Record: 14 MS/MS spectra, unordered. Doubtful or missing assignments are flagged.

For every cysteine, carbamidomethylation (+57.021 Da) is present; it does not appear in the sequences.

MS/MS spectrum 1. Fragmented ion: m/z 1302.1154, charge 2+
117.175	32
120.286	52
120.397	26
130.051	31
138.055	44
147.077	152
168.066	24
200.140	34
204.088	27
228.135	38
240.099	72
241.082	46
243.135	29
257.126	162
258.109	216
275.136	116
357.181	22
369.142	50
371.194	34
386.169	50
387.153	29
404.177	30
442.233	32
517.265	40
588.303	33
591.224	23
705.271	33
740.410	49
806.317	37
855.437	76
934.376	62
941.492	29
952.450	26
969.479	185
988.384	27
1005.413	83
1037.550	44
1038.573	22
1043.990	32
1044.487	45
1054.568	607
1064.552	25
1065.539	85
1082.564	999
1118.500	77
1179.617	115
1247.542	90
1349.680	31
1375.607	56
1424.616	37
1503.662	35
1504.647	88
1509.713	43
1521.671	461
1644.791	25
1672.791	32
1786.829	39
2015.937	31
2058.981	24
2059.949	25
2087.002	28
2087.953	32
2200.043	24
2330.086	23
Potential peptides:
1. NLENIRDNLPP[Oxidation]GCYNTQALEQQ, 0.75
2. anything else, 0.25
Neutral mass: 2602.216 Da
Fragment assignments:
y1-NH3+ 130.051
y1+ 147.077
a2+ 200.140
b2+ 228.135
int. LE 243.135
y2-H2O+ 257.126
y2-NH3+ 258.109
y2+ 275.136
b3+ 357.181
int. LEQ 371.194
y3-H2O+ 386.169
y3-NH3+ 387.153
y3+ 404.177
int. QALE 442.233
y4+ 517.265
y5+ 588.303
int. PP[Oxidation]GCY 591.224
int. PP[Oxidation]GCYN 705.271
b6+ 740.410
b7+ 855.437
b8-NH3+ 952.450
b8+ 969.479
b18++ 1043.990
b18++ iso1 1044.487
a9+ 1054.568
b9-H2O+ 1064.552
b9-NH3+ 1065.539
b9+ 1082.564
b10+ 1179.617
b12+ 1349.680
y12+ 1424.616
y13-H2O+ 1503.662
y13-NH3+ 1504.647
b13+ 1509.713
y13+ 1521.671
a14+ 1644.791
b14+ 1672.791
b15+ 1786.829
b17+ 2015.937
b19+ 2200.043

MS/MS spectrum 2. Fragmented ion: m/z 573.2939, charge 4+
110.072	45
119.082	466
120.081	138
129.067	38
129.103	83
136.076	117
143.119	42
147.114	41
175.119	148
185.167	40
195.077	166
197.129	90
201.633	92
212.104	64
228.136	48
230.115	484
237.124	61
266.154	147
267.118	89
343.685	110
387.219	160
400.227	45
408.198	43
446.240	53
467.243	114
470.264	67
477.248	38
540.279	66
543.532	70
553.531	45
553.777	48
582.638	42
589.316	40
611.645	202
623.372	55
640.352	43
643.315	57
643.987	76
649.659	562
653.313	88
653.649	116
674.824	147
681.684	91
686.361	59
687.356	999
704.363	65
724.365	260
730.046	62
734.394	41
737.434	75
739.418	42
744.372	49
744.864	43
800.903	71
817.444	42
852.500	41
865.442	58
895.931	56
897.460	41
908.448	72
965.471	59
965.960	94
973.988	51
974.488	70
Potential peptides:
1. TQINSQLRPMMSELEERAR at M+1, 0.99
Chemical formula: C93H161N31O32S2; Neutral mass: 2289.146 Da (M+1 peak); Order taken from the database: Q6-R8, P9-E13, L14-E15, R17-A18
Fragment assignments:
y1+ 175.119
y3++ 201.633
b2-H2O+ 212.104
int. IN 228.136
b2+ 230.115
y4++ 266.154
y6++ 387.219
y14+++ 582.638
y15+++ 611.645
y5-NH3+ 643.315
y16+++ 649.659
y11++ 674.824
y17+++ 687.356
y18+++ 730.046
y12-NH3++ 744.372
y13-NH3++ 800.903
y15-NH3++ 908.448
y16-NH3++ 965.471
y16++ 973.988
y16++ iso1 974.488

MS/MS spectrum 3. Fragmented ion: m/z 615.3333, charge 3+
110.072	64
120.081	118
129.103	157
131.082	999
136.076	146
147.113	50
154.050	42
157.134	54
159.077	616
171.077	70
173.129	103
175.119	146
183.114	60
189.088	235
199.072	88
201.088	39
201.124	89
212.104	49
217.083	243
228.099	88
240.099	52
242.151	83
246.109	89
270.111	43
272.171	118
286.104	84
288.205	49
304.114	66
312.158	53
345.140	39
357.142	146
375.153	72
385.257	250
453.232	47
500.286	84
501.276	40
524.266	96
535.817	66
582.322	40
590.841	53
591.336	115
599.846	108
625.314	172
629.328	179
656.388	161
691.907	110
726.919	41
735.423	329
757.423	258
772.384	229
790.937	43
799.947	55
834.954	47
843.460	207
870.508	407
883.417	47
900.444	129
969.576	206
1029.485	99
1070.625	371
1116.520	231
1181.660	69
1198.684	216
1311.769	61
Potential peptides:
1. SASESALQTVIKEDLPR, 0.99
Chemical formula: C78H134N22O29; Neutral mass: 1842.978 Da; Cleavage: one end was not made by the enzyme; Order taken from the database: S1-A2
Fragment assignments:
a2+ 131.082
b2+ 159.077
int. TV-CO 173.129
y1+ 175.119
int. TV-H2O 183.114
int. SE-CO 189.088
int. SE-H2O 199.072
int. TV 201.124
int. SE 217.083
b3-H2O+ 228.099
int. LQ 242.151
b3+ 246.109
y2+ 272.171
int. SES-H2O 286.104
int. SES 304.114
b4-H2O+ 357.142
b4+ 375.153
y3+ 385.257
y4+ 500.286
y9++ 535.817
y10-H2O++ 590.841
y10-NH3++ 591.336
y10++ 599.846
y5+ 629.328
y11++ 656.388
y12++ 691.907
y13++ 735.423
y6+ 757.423
y14-H2O++ 790.937
y14++ 799.947
y15-NH3++ 834.954
y15++ 843.460
y7+ 870.508
y8+ 969.576
y9+ 1070.625
y10-NH3+ 1181.660
y10+ 1198.684
y11+ 1311.769

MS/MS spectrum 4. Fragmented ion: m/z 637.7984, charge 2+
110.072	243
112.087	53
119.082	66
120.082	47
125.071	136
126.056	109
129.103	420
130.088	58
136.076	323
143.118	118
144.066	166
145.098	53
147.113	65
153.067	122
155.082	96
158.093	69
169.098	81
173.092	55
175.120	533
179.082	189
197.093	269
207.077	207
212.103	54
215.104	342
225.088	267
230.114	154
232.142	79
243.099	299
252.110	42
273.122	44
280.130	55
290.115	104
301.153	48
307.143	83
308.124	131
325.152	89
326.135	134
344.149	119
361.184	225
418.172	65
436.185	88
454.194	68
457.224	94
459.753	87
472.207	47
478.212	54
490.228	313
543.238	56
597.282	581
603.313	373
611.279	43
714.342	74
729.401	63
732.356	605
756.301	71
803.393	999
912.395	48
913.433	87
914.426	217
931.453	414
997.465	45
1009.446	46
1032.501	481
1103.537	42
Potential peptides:
1. [Acetyl]-EATQAEIEADR, 0.85
2. anything else, 0.15
Chemical formula: C51H83N15O23; Neutral mass: 1273.582 Da; Order taken from the database: A9-D10
Fragment assignments:
immonium R-NH3 112.087
a1+ 144.066
int. AT-CO 145.098
int. AT-H2O 155.082
y1-NH3+ 158.093
int. AT 173.092
y1+ 175.120
int. TQ-H2O 212.103
a2+ 215.104
b2-H2O+ 225.088
int. TQ 230.114
b2+ 243.099
y2-NH3+ 273.122
int. ATQ 301.153
b3-H2O+ 326.135
b3+ 344.149
y3+ 361.184
b4-H2O+ 454.194
y8-H2O++ 457.224
b4+ 472.207
y4+ 490.228
b5+ 543.238
y5+ 603.313
y6-H2O+ 714.342
y6+ 732.356
y7+ 803.393
y8+ 931.453
y9+ 1032.501
y10+ 1103.537

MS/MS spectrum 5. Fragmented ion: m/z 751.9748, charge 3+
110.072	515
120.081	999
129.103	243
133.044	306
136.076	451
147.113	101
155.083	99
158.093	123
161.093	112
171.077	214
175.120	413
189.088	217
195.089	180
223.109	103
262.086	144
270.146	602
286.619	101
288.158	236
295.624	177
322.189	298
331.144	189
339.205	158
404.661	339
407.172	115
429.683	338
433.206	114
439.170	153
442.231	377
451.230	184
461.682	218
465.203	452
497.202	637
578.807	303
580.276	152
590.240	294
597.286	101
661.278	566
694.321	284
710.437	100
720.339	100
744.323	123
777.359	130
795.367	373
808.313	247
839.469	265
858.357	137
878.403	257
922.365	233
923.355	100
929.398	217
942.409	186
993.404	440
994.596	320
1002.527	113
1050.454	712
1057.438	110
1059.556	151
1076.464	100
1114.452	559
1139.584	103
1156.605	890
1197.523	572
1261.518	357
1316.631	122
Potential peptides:
1. HGFTM[Dioxidation]AMNAFGDM[Oxidation]TNEEFR, 0.45
2. HGFTMAM[Dioxidation]NAFGDM[Oxidation]TNEEFR, 0.45
Neutral mass: 2252.903 Da
Fragment assignments, assuming the first:
immonium H 110.072
immonium F 120.081
y1-NH3+ 158.093
y1+ 175.120
b2+ 195.089
y2+ 322.189
b7++ 404.661
y3+ 451.230
b8++ 461.682
b9++ 497.202
y4+ 580.276
b11-H2O++ 590.240
y5+ 694.321
y6-H2O+ 777.359
y6+ 795.367
b7+ 808.313
y7-CH4SO+ 878.403
b8+ 922.365
y7+ 942.409
b9+ 993.404
y9-CH4SO+ 1050.454
y8+ 1057.438
y9+ 1114.452
y10-CH4SO+ 1197.523
y10+ 1261.518

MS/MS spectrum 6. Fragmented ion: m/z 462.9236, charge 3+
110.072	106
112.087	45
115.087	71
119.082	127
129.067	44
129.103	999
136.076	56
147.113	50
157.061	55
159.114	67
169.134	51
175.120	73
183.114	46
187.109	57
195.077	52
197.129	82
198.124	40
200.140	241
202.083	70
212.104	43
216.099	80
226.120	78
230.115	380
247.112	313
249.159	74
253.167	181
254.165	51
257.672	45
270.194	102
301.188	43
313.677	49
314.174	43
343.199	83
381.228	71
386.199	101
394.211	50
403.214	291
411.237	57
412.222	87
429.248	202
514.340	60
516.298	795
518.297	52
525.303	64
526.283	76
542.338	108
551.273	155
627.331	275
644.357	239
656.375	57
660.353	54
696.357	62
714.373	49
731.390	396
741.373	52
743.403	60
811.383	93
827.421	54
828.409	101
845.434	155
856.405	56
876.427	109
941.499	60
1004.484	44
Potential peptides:
1. AKTQINSQLRPM, 0.98
Chemical formula: C58H103N19O18S; Neutral mass: 1385.749 Da; Cleavage: one end was not made by the enzyme; Order taken from the database: A1-K2, P11-M12
Fragment assignments:
immonium R-NH3 112.087
b2-NH3+ 183.114
b2+ 200.140
int. NS 202.083
int. TQ-H2O 212.104
int. SQ 216.099
int. TQ 230.115
y2+ 247.112
int. LR 270.194
b3+ 301.188
int. TQI 343.199
y3+ 403.214
b4-H2O+ 411.237
b4-NH3+ 412.222
b4+ 429.248
y4+ 516.298
b5-NH3+ 525.303
y5-NH3+ 627.331
y5+ 644.357
b6+ 656.375
y6+ 731.390
b7+ 743.403
y7-H2O+ 827.421
y7-NH3+ 828.409
y7+ 845.434
y8-NH3+ 941.499

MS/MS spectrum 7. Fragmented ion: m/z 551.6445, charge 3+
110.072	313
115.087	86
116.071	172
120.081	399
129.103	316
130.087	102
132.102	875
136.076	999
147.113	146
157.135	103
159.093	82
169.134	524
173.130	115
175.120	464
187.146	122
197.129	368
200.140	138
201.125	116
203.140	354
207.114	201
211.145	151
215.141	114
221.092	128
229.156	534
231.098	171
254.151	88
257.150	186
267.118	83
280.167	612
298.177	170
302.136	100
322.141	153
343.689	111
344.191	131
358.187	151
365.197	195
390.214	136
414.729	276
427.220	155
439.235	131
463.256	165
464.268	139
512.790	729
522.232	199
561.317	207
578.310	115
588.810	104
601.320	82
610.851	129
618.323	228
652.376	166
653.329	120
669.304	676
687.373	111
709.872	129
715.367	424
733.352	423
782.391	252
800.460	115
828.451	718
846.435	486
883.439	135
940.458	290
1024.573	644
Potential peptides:
1. NIHVNHIPVPVTEAL, 0.99
Chemical formula: C75H121N21O21; Neutral mass: 1651.912 Da; Cleavage: one end was not made by the enzyme; Order taken from the database: N1-H3, T12-E13
Fragment assignments:
immonium H 110.072
y1+ 132.102
a2+ 200.140
y2+ 203.140
int. PVT-H2O 280.167
int. PVT 298.177
int. TEA 302.136
b6++ 358.187
b3+ 365.197
b7++ 414.729
int. PVTE 427.220
b8++ 463.256
b4+ 464.268
b9++ 512.790
b10++ 561.317
b5+ 578.310
b11++ 610.851
b12-H2O++ 652.376
a6+ 687.373
b6+ 715.367
a7+ 800.460
b7+ 828.451
b9+ 1024.573

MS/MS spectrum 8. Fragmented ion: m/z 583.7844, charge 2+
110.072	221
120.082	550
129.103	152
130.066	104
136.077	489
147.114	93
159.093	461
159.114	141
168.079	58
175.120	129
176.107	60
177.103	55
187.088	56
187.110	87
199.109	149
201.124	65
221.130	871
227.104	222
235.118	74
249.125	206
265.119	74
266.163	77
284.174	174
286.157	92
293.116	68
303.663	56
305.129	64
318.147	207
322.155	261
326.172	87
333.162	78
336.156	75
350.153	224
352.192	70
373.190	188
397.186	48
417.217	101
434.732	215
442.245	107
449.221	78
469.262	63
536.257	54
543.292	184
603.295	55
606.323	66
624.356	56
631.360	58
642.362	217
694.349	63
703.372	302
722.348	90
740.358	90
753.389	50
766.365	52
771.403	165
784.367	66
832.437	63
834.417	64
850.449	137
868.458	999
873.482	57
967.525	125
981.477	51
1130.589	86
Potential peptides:
1. QGFMPHFFR, 0.90
Chemical formula: C56H75N15O11S; Neutral mass: 1165.554 Da; Cleavage: one end was not made by the enzyme; Order taken from the database: Q1-G2
Fragment assignments:
immonium H 110.072
immonium F 120.082
b2-H2O+ 168.079
y1+ 175.120
y4++ 303.663
b3+ 333.162
y5++ 352.192
y3+ 469.262
y4+ 606.323
y5+ 703.372
y6+ 834.417
y7+ 981.477

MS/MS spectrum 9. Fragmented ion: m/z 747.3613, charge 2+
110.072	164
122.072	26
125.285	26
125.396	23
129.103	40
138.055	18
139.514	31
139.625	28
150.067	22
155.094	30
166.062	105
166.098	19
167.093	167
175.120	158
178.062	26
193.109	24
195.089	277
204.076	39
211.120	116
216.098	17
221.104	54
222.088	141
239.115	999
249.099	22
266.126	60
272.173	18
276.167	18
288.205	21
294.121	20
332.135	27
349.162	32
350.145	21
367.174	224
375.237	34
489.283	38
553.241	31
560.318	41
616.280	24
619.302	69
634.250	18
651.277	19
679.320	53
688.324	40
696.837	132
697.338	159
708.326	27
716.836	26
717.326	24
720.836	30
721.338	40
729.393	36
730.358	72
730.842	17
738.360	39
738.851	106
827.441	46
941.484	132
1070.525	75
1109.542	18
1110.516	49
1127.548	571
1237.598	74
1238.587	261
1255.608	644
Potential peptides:
1. THQGENN[Ammonia-loss]GLANSIR, 0.60
2. THQGEN[Ammonia-loss]NGLANSIR, 0.10
3. anything else, 0.30
Neutral mass: 1492.708 Da
Fragment assignments, assuming the first:
immonium H 110.072
y1+ 175.120
a2+ 211.120
b2-H2O+ 221.104
b2+ 239.115
int. HQ 266.126
y2+ 288.205
b3-H2O+ 349.162
b3-NH3+ 350.145
b3+ 367.174
y3+ 375.237
y4+ 489.283
b5+ 553.241
y5+ 560.318
y12-H2O++ 619.302
y13-NH3++ 688.324
y13++ 696.837
y13++ iso1 697.338
precursor-H2O++ 738.360
precursor-NH3++ 738.851
y8+ 827.441
y9+ 941.484
y10+ 1070.525
y11-H2O+ 1109.542
y11-NH3+ 1110.516
y11+ 1127.548
y12-H2O+ 1237.598
y12-NH3+ 1238.587
y12+ 1255.608

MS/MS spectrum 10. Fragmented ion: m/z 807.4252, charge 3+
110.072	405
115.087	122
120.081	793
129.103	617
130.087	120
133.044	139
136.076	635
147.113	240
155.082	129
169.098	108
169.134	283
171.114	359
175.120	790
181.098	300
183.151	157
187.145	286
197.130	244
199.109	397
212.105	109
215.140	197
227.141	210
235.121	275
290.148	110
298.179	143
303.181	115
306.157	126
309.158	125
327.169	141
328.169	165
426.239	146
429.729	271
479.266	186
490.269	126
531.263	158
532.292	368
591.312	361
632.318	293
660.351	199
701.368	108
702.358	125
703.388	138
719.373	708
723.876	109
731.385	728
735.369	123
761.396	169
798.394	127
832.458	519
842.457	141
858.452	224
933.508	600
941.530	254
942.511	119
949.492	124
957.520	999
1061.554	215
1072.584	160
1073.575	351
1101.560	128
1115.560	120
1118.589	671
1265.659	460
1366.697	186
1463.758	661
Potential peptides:
1. VPTQPHAP[Oxidation]IPTFGQTIQTTVDR, 0.70
2. anything else, 0.30
Neutral mass: 2419.254 Da
Fragment assignments:
immonium H 110.072
immonium F 120.081
a2+ 169.134
int. PT-CO 171.114
y1+ 175.120
int. PT-H2O 181.098
int. TI-CO 187.145
b2+ 197.130
int. PT 199.109
int. TI 215.140
int. P[Oxidation]I 227.141
int. PH 235.121
y2+ 290.148
b3+ 298.179
int. PHA 306.157
int. PTQ-H2O 309.158
int. PTQ 327.169
b4+ 426.239
b9++ 479.266
y4+ 490.269
int. PTFGQ 531.263
int. PHAP[Oxidation]I 532.292
y5+ 591.312
int. PTQPHA 632.318
b6+ 660.351
y6-H2O+ 701.368
a7+ 703.388
y6+ 719.373
y13-NH3++ 723.876
b7+ 731.385
y7+ 832.458
b16-H2O++ 842.457
y8+ 933.508
y17++ 949.492
b9+ 957.520
y9+ 1061.554
y10-NH3+ 1101.560
y10+ 1118.589
y11+ 1265.659
y12+ 1366.697
y13+ 1463.758

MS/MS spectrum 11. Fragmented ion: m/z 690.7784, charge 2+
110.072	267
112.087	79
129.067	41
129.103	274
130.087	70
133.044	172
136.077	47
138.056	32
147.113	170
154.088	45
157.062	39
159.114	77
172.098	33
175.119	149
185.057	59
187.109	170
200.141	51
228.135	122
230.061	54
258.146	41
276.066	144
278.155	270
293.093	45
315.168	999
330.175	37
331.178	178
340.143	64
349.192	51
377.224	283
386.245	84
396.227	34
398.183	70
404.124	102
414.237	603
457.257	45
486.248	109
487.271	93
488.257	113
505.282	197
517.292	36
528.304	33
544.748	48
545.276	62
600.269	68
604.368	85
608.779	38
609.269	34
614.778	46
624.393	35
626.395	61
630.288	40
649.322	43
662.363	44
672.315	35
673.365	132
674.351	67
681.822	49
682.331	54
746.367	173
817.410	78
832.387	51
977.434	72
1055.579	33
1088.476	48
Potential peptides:
1. CDQCAPYHW[Oxidation]K, 0.75
2. anything else, 0.25
Neutral mass: 1379.542 Da
Fragment assignments:
immonium H 110.072
y1-H2O+ 129.103
y1-NH3+ 130.087
a1+ 133.044
immonium Y 136.077
y1+ 147.113
b2+ 276.066
y2-H2O+ 331.178
y2+ 349.192
int. PYH 398.183
b3+ 404.124
y3+ 486.248
y5+ 746.367
y6+ 817.410
y7+ 977.434
y8-NH3+ 1088.476

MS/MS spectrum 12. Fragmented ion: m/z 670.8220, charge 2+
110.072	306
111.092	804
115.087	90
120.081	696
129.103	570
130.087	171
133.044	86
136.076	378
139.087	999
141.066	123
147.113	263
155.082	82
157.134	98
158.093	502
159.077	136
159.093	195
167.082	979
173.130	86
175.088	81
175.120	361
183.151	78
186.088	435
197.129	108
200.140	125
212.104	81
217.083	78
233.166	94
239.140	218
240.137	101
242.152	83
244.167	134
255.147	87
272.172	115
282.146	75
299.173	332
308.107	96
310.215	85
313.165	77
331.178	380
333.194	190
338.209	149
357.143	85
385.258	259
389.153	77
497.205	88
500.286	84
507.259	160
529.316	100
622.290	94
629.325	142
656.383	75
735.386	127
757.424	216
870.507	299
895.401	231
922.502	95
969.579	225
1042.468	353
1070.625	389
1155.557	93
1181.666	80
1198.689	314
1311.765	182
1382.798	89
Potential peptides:
1. NALFCLDSAW[Oxidation]K, 0.40
2. anything else, 0.60
Neutral mass: 1339.629 Da
Fragment assignments:
immonium F 120.081
y1-H2O+ 129.103
y1-NH3+ 130.087
immonium C(cam) 133.044
y1+ 147.113
a2+ 158.093
immonium W 159.093
b2+ 186.088
b3-NH3+ 282.146
b3+ 299.173
y2-H2O+ 331.178
int. CLD 389.153
y4+ 507.259
y5+ 622.290
y7+ 895.401
y8+ 1042.468
y9+ 1155.557

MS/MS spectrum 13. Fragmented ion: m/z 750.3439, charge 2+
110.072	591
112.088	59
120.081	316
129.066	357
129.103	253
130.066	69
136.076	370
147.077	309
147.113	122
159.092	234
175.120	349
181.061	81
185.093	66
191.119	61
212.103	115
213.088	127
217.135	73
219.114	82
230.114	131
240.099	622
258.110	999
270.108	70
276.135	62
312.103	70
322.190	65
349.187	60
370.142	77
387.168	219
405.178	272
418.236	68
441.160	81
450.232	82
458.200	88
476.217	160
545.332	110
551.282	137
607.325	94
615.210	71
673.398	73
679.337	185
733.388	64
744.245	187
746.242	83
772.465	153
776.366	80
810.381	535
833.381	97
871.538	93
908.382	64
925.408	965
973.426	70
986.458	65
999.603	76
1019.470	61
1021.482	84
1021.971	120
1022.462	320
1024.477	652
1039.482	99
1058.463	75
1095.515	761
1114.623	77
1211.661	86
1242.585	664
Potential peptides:
1. [Acetyl]-SQFAVDMQTTSSR, 0.80
2. anything else, 0.20
Neutral mass: 1498.673 Da
Fragment assignments:
immonium R-NH3 112.088
immonium F 120.081
y1+ 175.120
int. FA-CO 191.119
int. FA 219.114
a2+ 230.114
b2-H2O+ 240.099
b2+ 258.110
int. QF 276.135
y3+ 349.187
b3-H2O+ 387.168
b3+ 405.178
y4+ 450.232
b4-H2O+ 458.200
b4+ 476.217
y5+ 551.282
y6+ 679.337
y7+ 810.381
y8-NH3+ 908.382
y8+ 925.408
y9+ 1024.477
y10+ 1095.515
y11+ 1242.585

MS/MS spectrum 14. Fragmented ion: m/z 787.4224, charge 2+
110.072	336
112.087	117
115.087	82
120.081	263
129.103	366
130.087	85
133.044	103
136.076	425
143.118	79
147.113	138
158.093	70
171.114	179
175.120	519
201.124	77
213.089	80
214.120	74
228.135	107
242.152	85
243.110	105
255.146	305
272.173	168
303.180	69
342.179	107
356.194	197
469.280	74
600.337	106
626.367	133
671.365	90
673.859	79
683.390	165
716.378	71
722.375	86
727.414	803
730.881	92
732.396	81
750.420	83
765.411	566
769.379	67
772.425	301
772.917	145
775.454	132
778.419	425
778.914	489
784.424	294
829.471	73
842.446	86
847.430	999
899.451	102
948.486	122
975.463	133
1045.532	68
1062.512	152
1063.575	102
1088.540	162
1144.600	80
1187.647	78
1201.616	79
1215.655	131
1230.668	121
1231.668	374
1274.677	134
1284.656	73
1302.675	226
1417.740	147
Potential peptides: unknown
Neutral mass: 1572.830 Da

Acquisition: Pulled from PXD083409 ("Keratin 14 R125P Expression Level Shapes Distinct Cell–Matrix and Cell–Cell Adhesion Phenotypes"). Source organism: Homo sapiens. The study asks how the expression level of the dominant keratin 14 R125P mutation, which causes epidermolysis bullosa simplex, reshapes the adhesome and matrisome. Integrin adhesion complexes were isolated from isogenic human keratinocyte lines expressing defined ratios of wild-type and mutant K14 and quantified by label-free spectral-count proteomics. Proteolytic enzyme: trypsin. Run on Q Exactive HF.